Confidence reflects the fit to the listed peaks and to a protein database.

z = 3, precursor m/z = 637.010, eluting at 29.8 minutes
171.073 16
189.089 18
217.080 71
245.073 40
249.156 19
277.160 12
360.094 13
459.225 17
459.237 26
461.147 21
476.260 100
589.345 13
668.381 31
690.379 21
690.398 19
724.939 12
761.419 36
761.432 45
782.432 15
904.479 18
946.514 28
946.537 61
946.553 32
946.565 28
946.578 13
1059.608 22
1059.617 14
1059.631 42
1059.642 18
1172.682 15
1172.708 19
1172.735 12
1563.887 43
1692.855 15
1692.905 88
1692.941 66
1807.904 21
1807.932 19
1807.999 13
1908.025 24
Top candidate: TDEDIYLLGKATLPGFR [near certain]
PTMs: none
Share of listed intensity explained: 51%
Backbone bonds with an ion: 12 of 16
From protein: Beta-galactoside alpha-2,6-sialyltransferase 1 (ST6GAL1, P15907)
Position in protein: 386-402
Species: Homo sapiens
Precursor neutral mass: 1908.008 Da
Residues the ladder does not order: G9-K10, P14-R17
Assigned peaks:
189.089 → a_2
217.080 → b_2
459.237 → y_4-NH3
461.147 → b_4
476.260 → y_4
589.345 → y_5
668.381 → y_12++
690.398 → y_6
724.939 → y_13++
761.432 → y_7
904.479 → y_16++
946.553 → y_9
1059.631 → y_10
1172.708 → y_11
1563.887 → y_14
1692.941 → y_15
1807.932 → y_16

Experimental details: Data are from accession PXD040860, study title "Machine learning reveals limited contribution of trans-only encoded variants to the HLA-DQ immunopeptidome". Sample: Homo sapiens. Conditions of this sample: run type: fraction series; strain: IHW09061; material: HLA-homozygous B lymphoblastoid cells; medium: RPMI with 15% fetal bovine serum and sodium pyruvate; extract: HLA-DQ-bound peptides (SPVL3 antibody affinity eluate); fraction: RP-HPLC fraction 24. The peptides were not produced by a protease digestion step. Instrument: TripleTOF 5600.